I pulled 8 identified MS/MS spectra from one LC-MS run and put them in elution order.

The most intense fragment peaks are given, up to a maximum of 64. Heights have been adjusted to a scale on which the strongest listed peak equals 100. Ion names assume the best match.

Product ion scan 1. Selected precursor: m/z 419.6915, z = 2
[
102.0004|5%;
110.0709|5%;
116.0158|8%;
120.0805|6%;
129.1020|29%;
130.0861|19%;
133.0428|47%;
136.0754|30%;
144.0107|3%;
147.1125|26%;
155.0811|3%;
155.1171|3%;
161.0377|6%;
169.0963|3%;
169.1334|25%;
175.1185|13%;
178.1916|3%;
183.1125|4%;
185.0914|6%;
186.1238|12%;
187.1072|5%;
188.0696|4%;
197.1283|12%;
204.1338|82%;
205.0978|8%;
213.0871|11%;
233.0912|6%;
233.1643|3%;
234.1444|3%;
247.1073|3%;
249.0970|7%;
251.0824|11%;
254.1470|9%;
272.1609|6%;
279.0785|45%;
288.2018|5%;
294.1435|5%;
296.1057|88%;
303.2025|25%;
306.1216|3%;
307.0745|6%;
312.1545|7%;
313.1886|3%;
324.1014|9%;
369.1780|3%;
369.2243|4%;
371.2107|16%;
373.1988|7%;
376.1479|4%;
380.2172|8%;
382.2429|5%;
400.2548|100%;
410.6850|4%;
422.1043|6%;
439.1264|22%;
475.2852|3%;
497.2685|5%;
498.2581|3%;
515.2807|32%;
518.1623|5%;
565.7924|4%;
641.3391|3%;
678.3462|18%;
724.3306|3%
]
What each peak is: 147.1125 y1 +K | 204.1338 y2 +G | 303.2025 y3 +V | 400.2548 y4 +P | 515.2807 y5 +D | 678.3462 y6 +Y | 324.1014 b2 +C(+57.02)Y | 439.1264 b3 +D | 129.1020 y1-H2O | 130.0861 y1-NH3 | 186.1238 y2-H2O | 187.1072 y2-NH3 | 382.2429 y4-H2O | 497.2685 y5-H2O | 498.2581 y5-NH3 | 133.0428 a1 | 296.1057 a2 | 410.6850 p-H2O++ | 169.1334 internal-PV-CO | 185.0914 internal-DP-CO | 197.1283 internal-PV | 213.0871 internal-DP | 254.1470 internal-PVG | 312.1545 internal-DPV | 369.1780 internal-DPVG | 376.1479 internal-YDP | 136.0754 imm Y
Peptide candidates: {"C(+57.02)YDPVGK": "high"}
Formula: C36H55N9O12S
Matched intensity: 73%
Bonds covered: 6 of 6
Observed mass: 837.368 Da
Residues whose order the peaks leave open: none

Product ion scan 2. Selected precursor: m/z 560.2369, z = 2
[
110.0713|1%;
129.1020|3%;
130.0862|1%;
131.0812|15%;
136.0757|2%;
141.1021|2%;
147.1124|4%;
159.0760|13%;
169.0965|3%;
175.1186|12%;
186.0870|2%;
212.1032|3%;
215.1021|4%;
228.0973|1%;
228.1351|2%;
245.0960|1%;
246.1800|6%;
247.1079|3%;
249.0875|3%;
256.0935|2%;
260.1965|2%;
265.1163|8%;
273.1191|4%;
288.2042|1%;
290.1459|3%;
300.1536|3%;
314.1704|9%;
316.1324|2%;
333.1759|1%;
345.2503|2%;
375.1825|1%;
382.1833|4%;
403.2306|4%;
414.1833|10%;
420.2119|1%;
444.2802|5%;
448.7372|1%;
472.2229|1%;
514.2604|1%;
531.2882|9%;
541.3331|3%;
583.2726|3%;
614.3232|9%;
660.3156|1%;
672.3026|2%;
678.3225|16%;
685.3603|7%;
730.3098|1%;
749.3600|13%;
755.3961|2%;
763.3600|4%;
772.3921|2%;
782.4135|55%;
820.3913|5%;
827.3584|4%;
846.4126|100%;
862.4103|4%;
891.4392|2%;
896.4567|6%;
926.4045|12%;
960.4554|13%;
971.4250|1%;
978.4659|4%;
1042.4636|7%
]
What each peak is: 147.1124 y1 +K | 333.1759 y3 +GE | 420.2119 y4 +S | 583.2726 y5 +Y | 730.3098 y6 +M(+15.99) | 827.3584 y7 +P | 414.1833 y7++ | 129.1020 y1-H2O | 130.0862 y1-NH3 | 763.3600 y7-CH4SO | 382.1833 y7-CH4SO++ | 265.1163 a2 | 136.0757 imm Y
Peptide candidates: {"EYPM(+15.99)YSGEK": "fairly high"}
Formula: C49H70N10O18S
Matched intensity: 11%
Bonds covered: 6 of 8
Observed mass: 1118.459 Da
Residues whose order the peaks leave open: E1-Y2, G7-E8

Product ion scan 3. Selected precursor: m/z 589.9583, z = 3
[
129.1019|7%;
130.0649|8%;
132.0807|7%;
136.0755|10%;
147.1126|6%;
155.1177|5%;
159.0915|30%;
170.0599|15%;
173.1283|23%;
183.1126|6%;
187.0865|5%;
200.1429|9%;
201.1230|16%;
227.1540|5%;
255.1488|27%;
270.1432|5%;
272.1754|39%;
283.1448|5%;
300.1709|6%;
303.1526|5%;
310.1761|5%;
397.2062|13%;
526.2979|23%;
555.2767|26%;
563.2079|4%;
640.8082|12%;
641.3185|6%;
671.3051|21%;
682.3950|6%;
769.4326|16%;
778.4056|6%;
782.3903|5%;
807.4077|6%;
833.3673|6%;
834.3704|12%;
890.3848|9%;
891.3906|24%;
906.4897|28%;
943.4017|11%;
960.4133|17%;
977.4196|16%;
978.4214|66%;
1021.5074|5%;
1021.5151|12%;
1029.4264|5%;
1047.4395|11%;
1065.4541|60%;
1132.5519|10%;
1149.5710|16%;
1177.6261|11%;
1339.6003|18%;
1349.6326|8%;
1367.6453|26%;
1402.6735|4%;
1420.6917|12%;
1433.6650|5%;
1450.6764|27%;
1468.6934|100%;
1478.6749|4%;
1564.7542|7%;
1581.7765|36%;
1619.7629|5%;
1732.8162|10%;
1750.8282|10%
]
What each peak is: 147.1126 y1 +K | 526.2979 y5 | 682.3950 y6 +R | 769.4326 y7 +S | 906.4897 y8 +H | 1021.5151 y9 +D | 1149.5710 y10 +Q | 640.8082 y11++ +M | 1367.6453 y12 +S | 1468.6934 y13 +T | 1581.7765 y14 +L | 300.1709 b2 +WL | 129.1019 y1-H2O | 1132.5519 y10-NH3 | 1349.6326 y12-H2O | 1450.6764 y13-H2O | 782.3903 y14-H2O++ | 272.1754 a2 | 159.0915 imm W
Peptide candidates: {"WLTSMQDHSRPPQGK": "high"}
Formula: C76H118N24O23S
Matched intensity: 42%
Bonds covered: 11 of 14
Observed mass: 1766.853 Da
Residues whose order the peaks leave open: P11-G14

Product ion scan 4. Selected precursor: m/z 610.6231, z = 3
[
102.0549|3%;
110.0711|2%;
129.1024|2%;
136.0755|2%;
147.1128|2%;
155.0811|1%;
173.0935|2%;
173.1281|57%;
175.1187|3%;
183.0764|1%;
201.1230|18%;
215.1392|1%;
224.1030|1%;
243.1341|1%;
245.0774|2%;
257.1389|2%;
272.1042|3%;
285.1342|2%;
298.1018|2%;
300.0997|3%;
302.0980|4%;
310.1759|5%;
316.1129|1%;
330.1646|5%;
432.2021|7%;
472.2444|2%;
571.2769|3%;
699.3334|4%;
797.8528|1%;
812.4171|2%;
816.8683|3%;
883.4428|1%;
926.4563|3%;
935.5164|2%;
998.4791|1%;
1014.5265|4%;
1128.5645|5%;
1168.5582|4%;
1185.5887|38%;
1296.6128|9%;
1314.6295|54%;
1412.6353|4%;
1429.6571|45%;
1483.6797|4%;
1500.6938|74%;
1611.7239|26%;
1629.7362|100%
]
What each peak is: 175.1187 y1 +R | 432.2021 y3 +PC(+57.02) | 472.2444 y7++ | 1014.5265 y8 +A | 1128.5645 y9 +N | 1185.5887 y10 +G | 1314.6295 y11 +E | 1429.6571 y12 +D | 1500.6938 y13 +A | 1629.7362 y14 +E | 201.1230 b2 +SL | 330.1646 b3 +E | 571.2769 y4-NH3 | 699.3334 y5-NH3 | 812.4171 y6-NH3 | 926.4563 y7-NH3 | 1168.5582 y10-NH3 | 1296.6128 y11-H2O | 1412.6353 y12-NH3 | 1483.6797 y13-NH3 | 1611.7239 y14-H2O | 173.1281 a2 | 215.1392 internal-LE-CO | 243.1341 internal-LE | 245.0774 internal-DE | 298.1018 internal-EAD-H2O | 302.0980 internal-DEG | 316.1129 internal-EAD | 102.0549 imm E
Peptide candidates: {"SLEADEGNANIQRPC(+57.02)R": "high"}
Formula: C72H120N26O28S
Matched intensity: 93%
Bonds covered: 10 of 15
Observed mass: 1828.847 Da
Residues whose order the peaks leave open: S1-L2, N10-R13, P14-C15

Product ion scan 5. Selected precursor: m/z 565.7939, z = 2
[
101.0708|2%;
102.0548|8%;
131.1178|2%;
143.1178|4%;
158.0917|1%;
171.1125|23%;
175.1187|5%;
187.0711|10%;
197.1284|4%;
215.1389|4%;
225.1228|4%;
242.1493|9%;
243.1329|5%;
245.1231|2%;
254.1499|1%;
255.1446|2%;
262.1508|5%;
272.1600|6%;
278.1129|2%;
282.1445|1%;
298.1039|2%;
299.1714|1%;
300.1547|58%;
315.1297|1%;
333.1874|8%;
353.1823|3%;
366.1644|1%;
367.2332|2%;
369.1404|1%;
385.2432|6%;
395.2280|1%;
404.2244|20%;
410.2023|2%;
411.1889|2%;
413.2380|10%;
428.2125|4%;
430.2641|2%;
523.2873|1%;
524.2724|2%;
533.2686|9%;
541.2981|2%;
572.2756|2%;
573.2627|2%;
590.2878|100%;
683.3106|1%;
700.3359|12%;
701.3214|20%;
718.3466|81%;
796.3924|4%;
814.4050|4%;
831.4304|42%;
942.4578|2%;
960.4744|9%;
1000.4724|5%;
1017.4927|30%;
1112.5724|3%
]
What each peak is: 175.1187 y1 +R | 262.1508 y2 +S | 333.1874 y3 +A | 404.2244 y4 +A | 533.2686 y5 +E | 590.2878 y6 +G | 718.3466 y7 +Q | 831.4304 y8 +L | 960.4744 y9 +E | 1017.4927 y10 +G | 171.1125 b2 +LG | 300.1547 b3 +E | 413.2380 b4 +L | 541.2981 b5 +Q | 158.0917 y1-NH3 | 245.1231 y2-NH3 | 572.2756 y6-H2O | 573.2627 y6-NH3 | 700.3359 y7-H2O | 701.3214 y7-NH3 | 814.4050 y8-NH3 | 942.4578 y9-H2O | 1000.4724 y10-NH3 | 282.1445 b3-H2O | 395.2280 b4-H2O | 523.2873 b5-H2O | 524.2724 b5-NH3 | 143.1178 a2 | 272.1600 a3 | 385.2432 a4 | 187.0711 internal-GE | 215.1389 internal-EL-CO | 225.1228 internal-EL-H2O | 242.1493 internal-LQ | 243.1329 internal-EL | 299.1714 internal-LQG | 315.1297 internal-QGE | 428.2125 internal-GELQ | 101.0708 imm Q | 102.0548 imm E
Peptide candidates: {"LGELQGEAASR": "high"}
Formula: C46H79N15O18
Matched intensity: 94%
Bonds covered: 10 of 10
Observed mass: 1129.573 Da
Residues whose order the peaks leave open: none

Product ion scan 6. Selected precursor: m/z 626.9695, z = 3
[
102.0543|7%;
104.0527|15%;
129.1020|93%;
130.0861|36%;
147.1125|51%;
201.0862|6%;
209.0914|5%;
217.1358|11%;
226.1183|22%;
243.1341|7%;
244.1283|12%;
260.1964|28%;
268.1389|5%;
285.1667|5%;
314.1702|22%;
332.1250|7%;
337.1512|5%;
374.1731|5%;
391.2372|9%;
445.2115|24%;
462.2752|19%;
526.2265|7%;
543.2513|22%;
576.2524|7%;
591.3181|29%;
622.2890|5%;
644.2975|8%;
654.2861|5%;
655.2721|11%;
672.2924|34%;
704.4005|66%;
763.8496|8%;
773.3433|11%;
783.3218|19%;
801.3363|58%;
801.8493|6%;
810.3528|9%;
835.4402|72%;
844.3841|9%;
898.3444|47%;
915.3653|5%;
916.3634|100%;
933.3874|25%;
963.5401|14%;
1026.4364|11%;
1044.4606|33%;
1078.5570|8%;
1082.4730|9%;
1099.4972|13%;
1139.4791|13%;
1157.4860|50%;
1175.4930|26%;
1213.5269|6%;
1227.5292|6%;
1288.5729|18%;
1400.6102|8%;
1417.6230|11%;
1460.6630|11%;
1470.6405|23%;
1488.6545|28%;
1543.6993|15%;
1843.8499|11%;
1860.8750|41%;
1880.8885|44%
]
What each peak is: 147.1125 y1 +K | 260.1964 y2 +I | 391.2372 y3 +M | 462.2752 y4 +A | 591.3181 y5 +E | 704.4005 y6 +L | 835.4402 y7 +M | 963.5401 y8 +K | 1078.5570 y9 +D | 285.1667 b2 +QR | 543.2513 b4 +EE | 672.2924 b5 +E | 801.3363 b6 +E | 916.3634 b7 +D | 1044.4606 b8 +K | 1175.4930 b9 +M | 1288.5729 b10 +L | 1417.6230 b11 +E | 1488.6545 b12 +A | 810.3528 b13++ +M | 129.1020 y1-H2O | 130.0861 y1-NH3 | 268.1389 b2-NH3 | 526.2265 b4-NH3 | 654.2861 b5-H2O | 655.2721 b5-NH3 | 783.3218 b6-H2O | 898.3444 b7-H2O | 1157.4860 b9-H2O | 1400.6102 b11-NH3 | 1470.6405 b12-H2O | 801.8493 b13-NH3++ | 644.2975 a5 | 773.3433 a6 | 1460.6630 a12 | 201.0862 internal-EA | 243.1341 internal-LE | 244.1283 internal-DK | 314.1702 internal-LEA | 332.1250 internal-EAM | 374.1731 internal-MLE | 445.2115 internal-MLEA | 102.0543 imm E | 104.0527 imm M
Peptide candidates: {"QREEEEDKMLEAMIK": "high"}
Formula: C77H131N21O29S2
Matched intensity: 80%
Bonds covered: 12 of 14
Observed mass: 1877.887 Da
Residues whose order the peaks leave open: Q1-R2

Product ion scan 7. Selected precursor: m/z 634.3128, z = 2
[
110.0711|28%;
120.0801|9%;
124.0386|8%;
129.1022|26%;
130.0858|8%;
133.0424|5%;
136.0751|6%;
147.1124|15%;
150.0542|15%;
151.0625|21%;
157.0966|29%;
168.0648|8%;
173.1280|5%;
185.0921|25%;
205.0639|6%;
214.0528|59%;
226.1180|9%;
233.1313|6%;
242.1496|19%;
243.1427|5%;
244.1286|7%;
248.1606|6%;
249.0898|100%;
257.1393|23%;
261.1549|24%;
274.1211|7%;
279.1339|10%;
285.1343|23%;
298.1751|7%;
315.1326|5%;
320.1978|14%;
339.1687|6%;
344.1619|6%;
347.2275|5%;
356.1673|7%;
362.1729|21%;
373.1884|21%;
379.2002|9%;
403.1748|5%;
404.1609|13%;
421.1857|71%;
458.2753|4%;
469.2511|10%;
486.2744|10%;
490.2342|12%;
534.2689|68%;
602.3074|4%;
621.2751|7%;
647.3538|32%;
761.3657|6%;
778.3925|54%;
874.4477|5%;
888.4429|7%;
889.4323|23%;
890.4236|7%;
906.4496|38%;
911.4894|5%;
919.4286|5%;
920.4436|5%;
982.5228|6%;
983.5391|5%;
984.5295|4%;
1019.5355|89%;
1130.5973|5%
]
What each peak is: 147.1124 y1 +K | 261.1549 y2 +N | 421.1857 y3 +C(+57.02) | 534.2689 y4 +L | 647.3538 y5 +I | 778.3925 y6 +M | 906.4496 y7 +Q | 1019.5355 y8 +L | 249.0898 b2 +TM(+15.99) | 362.1729 b3 +L | 490.2342 b4 +Q | 621.2751 b5 +M | 129.1022 y1-H2O | 130.0858 y1-NH3 | 243.1427 y2-H2O | 244.1286 y2-NH3 | 403.1748 y3-H2O | 404.1609 y3-NH3 | 761.3657 y6-NH3 | 889.4323 y7-NH3 | 185.0921 b2-CH4SO | 298.1751 b3-CH4SO | 344.1619 b3-H2O | 242.1496 internal-LQ | 274.1211 internal-LC(+57.02) | 373.1884 internal-LQM | 486.2744 internal-LQMI | 133.0424 imm C(cam)
Peptide candidates: {"TM(+15.99)LQMILC(+57.02)NK": "high"}
Formula: C52H94N14O16S3
Matched intensity: 65%
Bonds covered: 8 of 9
Observed mass: 1266.611 Da
Residues whose order the peaks leave open: T1-M2

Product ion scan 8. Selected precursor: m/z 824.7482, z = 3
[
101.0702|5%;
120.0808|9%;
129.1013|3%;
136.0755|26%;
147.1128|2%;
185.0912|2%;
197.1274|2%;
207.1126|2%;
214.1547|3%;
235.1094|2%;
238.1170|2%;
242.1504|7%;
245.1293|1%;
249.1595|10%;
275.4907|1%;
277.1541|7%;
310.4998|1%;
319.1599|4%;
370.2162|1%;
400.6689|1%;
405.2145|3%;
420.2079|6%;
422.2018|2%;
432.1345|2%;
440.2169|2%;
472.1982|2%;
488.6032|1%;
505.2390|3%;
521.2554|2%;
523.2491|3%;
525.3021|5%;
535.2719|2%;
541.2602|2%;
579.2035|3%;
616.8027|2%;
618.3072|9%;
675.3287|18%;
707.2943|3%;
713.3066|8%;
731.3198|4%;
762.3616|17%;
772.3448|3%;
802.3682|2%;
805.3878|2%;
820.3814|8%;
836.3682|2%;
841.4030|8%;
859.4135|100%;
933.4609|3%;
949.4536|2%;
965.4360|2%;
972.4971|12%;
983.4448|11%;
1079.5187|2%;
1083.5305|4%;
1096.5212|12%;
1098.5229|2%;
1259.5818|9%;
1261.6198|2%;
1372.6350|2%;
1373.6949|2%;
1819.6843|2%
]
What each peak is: 147.1128 y1 +K | 319.1599 y3 +GD | 420.2079 y4 +T | 521.2554 y5 +T | 618.3072 y6 +P | 675.3287 y7 +G | 762.3616 y8 +S | 859.4135 y9 +P | 972.4971 y10 +L | 235.1094 b2 +FS | 579.2035 b5 +DND | 707.2943 b6 +K | 820.3814 b7 +L | 983.4448 b8 +Y | 1096.5212 b9 +L | 1259.5818 b10 +Y | 129.1013 y1-H2O | 841.4030 y9-H2O | 1083.5305 y11-NH3 | 802.3682 b7-H2O | 965.4360 b8-H2O | 207.1126 a2 | 185.0912 internal-PS | 214.1547 internal-LQ-CO | 242.1504 internal-LQ | 249.1595 internal-LY-CO | 277.1541 internal-LY | 405.2145 internal-YLQ | 432.1345 internal-SDND | 440.2169 internal-YLY | 541.2602 internal-PSGPTT | 101.0702 imm Q | 120.0808 imm F | 136.0755 imm Y
Peptide candidates: {"FSDNDKLYLYLQLPSGPTTGDK": "high"}
Formula: C112H170N26O37
Matched intensity: 83%
Bonds covered: 16 of 21
Observed mass: 2471.223 Da
Residues whose order the peaks leave open: F1-S2, D3-D5, L11-Q12, G20-D21

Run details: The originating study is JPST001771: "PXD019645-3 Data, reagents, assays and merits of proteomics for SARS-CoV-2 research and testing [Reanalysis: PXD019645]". Conditions of this sample: material: cells. Peptides were generated by digestion with trypsin. These spectra were measured on Orbitrap Fusion Lumos.